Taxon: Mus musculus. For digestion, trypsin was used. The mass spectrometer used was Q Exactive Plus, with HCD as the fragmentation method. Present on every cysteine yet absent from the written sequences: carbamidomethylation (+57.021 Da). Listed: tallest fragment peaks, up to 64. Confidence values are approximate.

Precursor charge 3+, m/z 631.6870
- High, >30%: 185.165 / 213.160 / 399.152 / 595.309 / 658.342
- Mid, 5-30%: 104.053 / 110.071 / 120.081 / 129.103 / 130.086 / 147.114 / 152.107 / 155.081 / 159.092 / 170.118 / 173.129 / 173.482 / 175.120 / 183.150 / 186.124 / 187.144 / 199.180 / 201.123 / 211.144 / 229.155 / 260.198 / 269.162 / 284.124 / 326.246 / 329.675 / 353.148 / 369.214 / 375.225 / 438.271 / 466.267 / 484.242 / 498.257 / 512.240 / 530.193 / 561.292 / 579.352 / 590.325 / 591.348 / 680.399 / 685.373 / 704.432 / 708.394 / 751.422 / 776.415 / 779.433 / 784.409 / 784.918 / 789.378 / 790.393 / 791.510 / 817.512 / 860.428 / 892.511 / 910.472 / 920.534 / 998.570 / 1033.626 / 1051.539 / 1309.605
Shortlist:
1. VILPPGK(+86.04)ELAMPGEDLK, strong, 90%
Mods: hydroxyisobutyrylation on K7
Theoretical neutral mass: 1892.0329 Da
Explained intensity: 66%
Bonds covered: 11 of 16
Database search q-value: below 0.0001
Neutral mass: 1892.039 Da
Residues the ladder does not order: V1-I2, P4-K7, G13-E14
Peak assignments: imm. M (104.053); y1-H2O (129.103); y1-NH3 (130.086); y1 (147.114); internal-PG (155.081); internal-LP-CO (183.150); a2 (185.165); internal-LP (211.144); b2 (213.160); y2 (260.198); internal-PGE (284.124); b3 (326.246); y6 2+ (329.675); internal-PGK(+86.04) (369.214); y3 (375.225); internal-PGED (399.152); internal-PPGK(+86.04) (466.267); internal-PGK(+86.04)E (498.257); internal-PGEDL (512.240); y5 (561.292); internal-PPGK(+86.04)E (595.309); y6 (658.342); internal-PPGK(+86.04)EL (708.394); y14 2+ (784.409); y14 2+ 13C (784.918); y7 (789.378); b7 (791.510); y8 (860.428); b8 (920.534); b9 (1033.626)